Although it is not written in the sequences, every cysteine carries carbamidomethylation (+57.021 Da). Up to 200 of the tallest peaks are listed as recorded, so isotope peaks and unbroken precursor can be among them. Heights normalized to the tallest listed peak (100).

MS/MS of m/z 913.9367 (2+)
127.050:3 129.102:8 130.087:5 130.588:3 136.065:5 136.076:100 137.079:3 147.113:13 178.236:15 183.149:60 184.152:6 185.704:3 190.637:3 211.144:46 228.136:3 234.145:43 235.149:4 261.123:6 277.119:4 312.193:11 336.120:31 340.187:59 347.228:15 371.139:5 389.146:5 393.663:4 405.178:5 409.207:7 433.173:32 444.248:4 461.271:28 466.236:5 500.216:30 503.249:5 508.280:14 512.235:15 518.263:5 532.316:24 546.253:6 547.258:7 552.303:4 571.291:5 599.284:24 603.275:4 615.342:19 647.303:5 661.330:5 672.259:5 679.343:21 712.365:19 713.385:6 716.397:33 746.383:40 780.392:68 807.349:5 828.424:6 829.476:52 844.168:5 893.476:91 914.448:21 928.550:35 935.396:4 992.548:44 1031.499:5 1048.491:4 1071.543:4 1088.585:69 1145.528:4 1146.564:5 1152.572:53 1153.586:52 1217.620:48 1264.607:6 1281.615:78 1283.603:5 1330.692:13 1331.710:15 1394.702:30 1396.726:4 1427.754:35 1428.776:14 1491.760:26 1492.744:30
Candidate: GDYPLECVLTM(ox)ANISK
How sure: near certain, 99%
Alternative assignments: -
Precursor error: -0.1 ppm; Explained intensity: 76%; Bond coverage: 13 of 15; From protein: Pyruvate kinase (LOC113500423, A0A7E5W8P4); Organism: Trichoplusia ni; Residues whose order the peaks leave open: G1-Y3
Peaks accounted for: {"136.08": "Y immonium", "893.48": "y8", "1281.62": "y11", "780.39": "y7", "183.15": "internal-PL-CO", "340.19": "internal-PLE", "1152.57": "y10", "829.48": "y8-CH4SO", "1217.62": "y11-CH4SO", "211.14": "internal-PL", "992.55": "y9", "234.15": "y2", "746.38": "y13^2", "928.55": "y9-CH4SO", "1427.75": "y13-CH4SO", "716.40": "y7-CH4SO", "433.17": "b4", "336.12": "b3", "500.22": "internal-PLEC", "1394.70": "y12", "461.27": "y4", "1491.76": "y13", "532.32": "y5", "599.28": "internal-PLECV", "679.34": "y6", "615.34": "y6-CH4SO", "712.37": "internal-PLECVL", "347.23": "y3", "147.11": "y1", "129.10": "y1-H2O", "1264.61": "y11-NH3", "184.15": "internal-PL-CO M+1", "261.12": "internal-YP", "546.25": "b5", "130.09": "y1-NH3", "371.14": "internal-ECV-H2O", "405.18": "a4", "503.25": "internal-YPLE", "661.33": "y6-H2O", "518.26": "a5", "389.15": "internal-ECV", "444.25": "y4-NH3", "235.15": "y2 M+1", "228.14": "internal-NI", "137.08": "Y immonium M+1"}

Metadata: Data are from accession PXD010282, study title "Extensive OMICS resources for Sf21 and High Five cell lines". The study's record names Spodoptera frugiperda and Trichoplusia ni. The sample: strain: High Five; material: cells; extract: tryptic peptides, high pH reversed-phase prefractionated; method: MaxQuant Andromeda peak list, HCD FTMS. Peptides were generated by digestion with trypsin. Fragment peaks have been charge-reduced to 1+ wherever their charge could be determined.